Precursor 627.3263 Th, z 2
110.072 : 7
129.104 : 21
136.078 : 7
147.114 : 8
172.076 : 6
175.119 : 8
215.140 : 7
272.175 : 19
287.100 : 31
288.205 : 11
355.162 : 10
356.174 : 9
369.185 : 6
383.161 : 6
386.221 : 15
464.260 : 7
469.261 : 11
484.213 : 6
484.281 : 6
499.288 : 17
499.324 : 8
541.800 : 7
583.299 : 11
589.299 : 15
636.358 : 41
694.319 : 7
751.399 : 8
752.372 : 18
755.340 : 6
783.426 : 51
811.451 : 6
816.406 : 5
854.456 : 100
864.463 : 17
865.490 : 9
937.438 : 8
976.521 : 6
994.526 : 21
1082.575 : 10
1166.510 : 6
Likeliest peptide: GNDIAFHLNPR (confidence 0.99)
Modified residues: none; Chemical formula: C55H84N18O16; Calculated mass: 1252.6313 Da; Precursor error: +5.4 ppm; Protein: Galectin (lgals3b, A0A8C2CKZ7); Residues: 159-169; Species: Cyprinus carpio
Peaks accounted for:
110.072 : 7 H immonium
129.104 : 21 unassigned
136.078 : 7 unassigned
147.114 : 8 unassigned
172.076 : 6 unassigned
175.119 : 8 y1
215.140 : 7 unassigned
272.175 : 19 y2
287.100 : 31 b3
288.205 : 11 unassigned
355.162 : 10 unassigned
356.174 : 9 internal-AFH
369.185 : 6 y3-NH3
383.161 : 6 b4-NH3
386.221 : 15 y3
464.260 : 7 unassigned
469.261 : 11 unassigned
484.213 : 6 unassigned
484.281 : 6 y8²⁺
499.288 : 17 unassigned
499.324 : 8 unassigned
541.800 : 7 y9²⁺
583.299 : 11 unassigned
589.299 : 15 unassigned
636.358 : 41 y5
694.319 : 7 unassigned
751.399 : 8 unassigned
752.372 : 18 unassigned
755.340 : 6 b7
783.426 : 51 y6
811.451 : 6 unassigned
816.406 : 5 unassigned
854.456 : 100 y7
864.463 : 17 unassigned
865.490 : 9 unassigned
937.438 : 8 unassigned
976.521 : 6 unassigned
994.526 : 21 unassigned
1082.575 : 10 y9
1166.510 : 6 unassigned

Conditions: Taxonomy: Cyprinus carpio. Conditions of this sample: material: skin mucus; treatment: non-exposed control; group: non-exposed control. Proteins were proteolysed with trypsin. Instrument for these spectra: TripleTOF 5600.